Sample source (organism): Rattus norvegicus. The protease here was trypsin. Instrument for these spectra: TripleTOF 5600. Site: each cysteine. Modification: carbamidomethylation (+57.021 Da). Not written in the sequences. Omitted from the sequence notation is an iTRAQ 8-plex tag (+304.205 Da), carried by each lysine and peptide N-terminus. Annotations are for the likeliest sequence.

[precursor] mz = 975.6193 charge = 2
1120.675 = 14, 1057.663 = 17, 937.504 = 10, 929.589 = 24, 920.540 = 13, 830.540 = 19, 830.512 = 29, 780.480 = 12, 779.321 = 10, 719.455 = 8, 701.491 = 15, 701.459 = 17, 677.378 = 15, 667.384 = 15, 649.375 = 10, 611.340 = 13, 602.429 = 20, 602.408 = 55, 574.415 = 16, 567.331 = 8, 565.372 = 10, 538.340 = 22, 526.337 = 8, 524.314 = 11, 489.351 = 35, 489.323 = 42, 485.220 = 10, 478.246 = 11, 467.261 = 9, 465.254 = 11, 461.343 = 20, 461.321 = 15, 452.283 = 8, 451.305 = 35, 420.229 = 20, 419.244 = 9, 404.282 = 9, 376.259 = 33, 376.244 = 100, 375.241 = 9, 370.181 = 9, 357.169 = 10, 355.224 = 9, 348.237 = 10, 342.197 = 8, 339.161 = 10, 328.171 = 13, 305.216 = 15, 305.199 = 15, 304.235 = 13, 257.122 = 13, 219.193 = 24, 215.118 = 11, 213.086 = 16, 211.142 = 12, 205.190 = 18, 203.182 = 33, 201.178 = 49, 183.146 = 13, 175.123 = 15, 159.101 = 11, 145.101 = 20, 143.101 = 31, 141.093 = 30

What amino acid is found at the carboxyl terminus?
Lysine, written K.

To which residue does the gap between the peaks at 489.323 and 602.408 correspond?
The spacing comes out at 113.085. That corresponds to leucine or isoleucine (L/I), residue mass 113.084.

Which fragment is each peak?
y2 = 538.340, y3 = 667.384, y4 = 780.480, y7 = 1120.675, b1 = 376.244, b2 = 489.323, b3 = 602.408, b4 = 701.491, b5 = 830.540, b6 = 929.589, b7 = 1057.663, y3-H2O = 649.375, a2 = 461.343, a3 = 574.415, internal LVE = 342.197

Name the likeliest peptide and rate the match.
{"ALLVEVQLLESK": 0.99}